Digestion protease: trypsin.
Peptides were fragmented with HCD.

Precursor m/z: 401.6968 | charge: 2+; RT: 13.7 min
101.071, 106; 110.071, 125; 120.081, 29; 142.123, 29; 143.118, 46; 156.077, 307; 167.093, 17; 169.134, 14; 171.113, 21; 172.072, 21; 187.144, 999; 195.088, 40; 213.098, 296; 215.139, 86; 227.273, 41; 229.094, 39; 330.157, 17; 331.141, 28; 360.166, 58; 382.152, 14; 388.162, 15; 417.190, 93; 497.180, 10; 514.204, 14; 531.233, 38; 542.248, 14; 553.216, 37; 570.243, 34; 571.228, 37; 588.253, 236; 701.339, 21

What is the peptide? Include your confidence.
{"LTGNNFH": 0.95}

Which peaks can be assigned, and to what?
* 110.071 = imm(H)
* 120.081 = imm(F)
* 156.077 = y1
* 172.072 = int(GN)
* 187.144 = a2
* 215.139 = b2
* 229.094 = int(NN)
* 417.190 = y3
* 514.204 = y4-NH3
* 531.233 = y4
* 571.228 = y5-NH3
* 588.253 = y5

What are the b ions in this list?
b2.

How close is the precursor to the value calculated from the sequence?
theoretical_mz=401.6958; error=+2.6 ppm.

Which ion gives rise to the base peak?
m/z 187.144, ion a2, the first 2 residues (LT), charge 1+, minus CO.

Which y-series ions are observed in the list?
y1, y3, y4 and y5.